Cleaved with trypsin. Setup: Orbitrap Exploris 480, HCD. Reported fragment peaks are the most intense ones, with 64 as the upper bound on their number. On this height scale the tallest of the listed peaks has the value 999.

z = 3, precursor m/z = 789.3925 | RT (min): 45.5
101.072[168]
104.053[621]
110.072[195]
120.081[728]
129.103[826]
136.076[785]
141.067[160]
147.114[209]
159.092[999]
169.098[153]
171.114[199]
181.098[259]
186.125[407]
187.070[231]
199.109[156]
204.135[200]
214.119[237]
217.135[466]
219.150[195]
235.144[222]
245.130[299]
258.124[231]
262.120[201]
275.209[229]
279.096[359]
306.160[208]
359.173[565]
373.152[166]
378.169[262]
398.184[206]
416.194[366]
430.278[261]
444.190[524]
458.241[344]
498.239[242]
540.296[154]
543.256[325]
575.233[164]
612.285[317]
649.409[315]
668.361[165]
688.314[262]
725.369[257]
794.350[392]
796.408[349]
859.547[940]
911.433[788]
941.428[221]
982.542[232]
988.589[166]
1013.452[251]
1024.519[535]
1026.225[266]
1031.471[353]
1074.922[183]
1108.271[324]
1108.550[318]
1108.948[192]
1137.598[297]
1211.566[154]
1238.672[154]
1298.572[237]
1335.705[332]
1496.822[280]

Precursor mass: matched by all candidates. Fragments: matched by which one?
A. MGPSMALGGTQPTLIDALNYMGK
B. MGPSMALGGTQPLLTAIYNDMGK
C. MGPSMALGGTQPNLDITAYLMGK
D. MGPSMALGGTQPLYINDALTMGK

The answer is MGPSMALGGTQPTLIDALNYMGK, option A. Matched b and y ions per candidate: 15 for A, 9 for B, 9 for C and 8 for D.

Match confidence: 99%
Assigned peaks:
129.103 y1-H2O
911.433 y8
136.076 Y immonium
104.053 M immonium
1024.519 y9
186.125 y2-H2O
1031.471 b11
796.408 y7
1335.705 y12
612.285 y5
1137.598 y10
688.314 b7
725.369 y6
1013.452 b11-H2O
498.239 y4
147.114 y1
204.135 y2
101.072 Q immonium
373.152 b4
668.361 y12++
575.233 b6
1211.566 b13-H2O